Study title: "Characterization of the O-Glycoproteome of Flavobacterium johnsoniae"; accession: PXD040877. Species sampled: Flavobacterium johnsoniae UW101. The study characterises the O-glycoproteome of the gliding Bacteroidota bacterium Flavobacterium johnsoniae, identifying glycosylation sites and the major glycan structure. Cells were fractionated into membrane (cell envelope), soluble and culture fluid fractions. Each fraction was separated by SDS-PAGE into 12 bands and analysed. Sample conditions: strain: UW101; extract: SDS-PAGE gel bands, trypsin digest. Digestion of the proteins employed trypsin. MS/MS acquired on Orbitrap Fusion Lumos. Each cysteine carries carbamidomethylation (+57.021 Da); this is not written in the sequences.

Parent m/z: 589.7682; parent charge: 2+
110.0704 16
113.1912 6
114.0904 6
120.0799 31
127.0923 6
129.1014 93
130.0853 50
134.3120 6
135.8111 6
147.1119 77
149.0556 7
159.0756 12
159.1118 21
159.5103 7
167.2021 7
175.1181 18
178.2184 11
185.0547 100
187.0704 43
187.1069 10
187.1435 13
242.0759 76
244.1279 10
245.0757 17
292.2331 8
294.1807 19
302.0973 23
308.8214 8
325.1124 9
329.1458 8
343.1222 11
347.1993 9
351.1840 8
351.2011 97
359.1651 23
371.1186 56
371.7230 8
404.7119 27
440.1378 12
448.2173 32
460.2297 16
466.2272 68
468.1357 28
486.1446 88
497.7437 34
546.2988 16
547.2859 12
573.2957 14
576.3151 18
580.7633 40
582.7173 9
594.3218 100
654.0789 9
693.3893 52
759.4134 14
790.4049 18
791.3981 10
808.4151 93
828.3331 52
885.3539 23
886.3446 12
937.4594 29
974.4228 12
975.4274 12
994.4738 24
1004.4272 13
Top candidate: SN[Ammonia-loss]GEDVKDGFK
Conf.: 75%
Precursor neutral mass: 1177.522 Da
Annotated peaks: Imm-F (120.0799) | y1-H2O (129.1014) | y1-NH3 (130.0853) | y1 (147.1119) | internal-GE-CO (159.0756) | b2 (185.0547) | internal-GE (187.0704) | b3 (242.0759) | internal-KD (244.1279) | internal-ED (245.0757) | y2 (294.1807) | internal-GED (302.0973) | a4 (343.1222) | y6++ (347.1993) | y3 (351.2011) | b4 (371.1186) | y7++ (404.7119) | y4-H2O (448.2173) | y8-H2O++ (460.2297) | y4 (466.2272) | b5-H2O (468.1357) | b5 (486.1446) | y9++ (497.7437) | y5-H2O (576.3151) | parent-H2O++ (580.7633) | y5 (594.3218) | y6 (693.3893) | y7-H2O (790.4049) | y7 (808.4151) | b8 (828.3331) | b9 (885.3539) | y8 (937.4594) | y9 (994.4738)